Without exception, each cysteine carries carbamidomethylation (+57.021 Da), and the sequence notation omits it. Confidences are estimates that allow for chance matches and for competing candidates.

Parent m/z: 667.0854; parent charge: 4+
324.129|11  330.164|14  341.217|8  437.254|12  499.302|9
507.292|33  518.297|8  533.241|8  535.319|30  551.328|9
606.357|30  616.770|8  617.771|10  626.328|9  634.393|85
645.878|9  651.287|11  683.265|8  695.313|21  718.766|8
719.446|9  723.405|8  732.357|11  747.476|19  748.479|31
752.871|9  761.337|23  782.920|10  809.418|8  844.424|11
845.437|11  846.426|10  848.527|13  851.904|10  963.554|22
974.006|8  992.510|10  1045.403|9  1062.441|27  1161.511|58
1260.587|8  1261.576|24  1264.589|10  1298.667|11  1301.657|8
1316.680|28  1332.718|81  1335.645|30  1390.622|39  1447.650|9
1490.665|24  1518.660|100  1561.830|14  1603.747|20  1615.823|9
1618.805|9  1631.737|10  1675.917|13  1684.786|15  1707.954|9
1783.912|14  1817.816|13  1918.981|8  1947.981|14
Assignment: AFNYHYHEVVEEIADTLVQIFK
Certainty: high, 99%
PTMs: none | Molecular formula: C125H181N29O36 | Precursor error: -3.7 ppm | Cleavages seen: 11 of 21 | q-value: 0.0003 | Protein: Aspartate--tRNA ligase, cytoplasmic (Dars1, Q922B2) | Location: 294-315
Labelled peaks:
m/z 1518.660: b12
m/z 634.393: y5
m/z 1161.511: b9
m/z 535.319: y4
m/z 1062.441: b8
m/z 1490.665: a12
m/z 963.554: y8
m/z 695.313: b11++
m/z 1603.747: a13
m/z 747.476: y6
m/z 1684.786: b14-H2O
m/z 330.164: int. DTL
m/z 1817.816: b15
m/z 848.527: y7
m/z 851.904: b14++
m/z 1631.737: b13
m/z 1045.403: b8-NH3
m/z 341.217: int. LVQ
m/z 518.297: y4-NH3
m/z 1260.587: b10

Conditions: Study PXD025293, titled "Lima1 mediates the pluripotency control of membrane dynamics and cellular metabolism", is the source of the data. In terms of species, the sample is from Mus musculus. Sample details: treatment: proximity-dependent biotinylation of Lima1 interactors; extract: anti-biotin antibody enrichment of biotinylated peptides. Proteolysis was carried out with trypsin. Recorded on timsTOF Pro. The peak lists were processed by MaxQuant, which moves fragments of known charge to their 1+ m/z.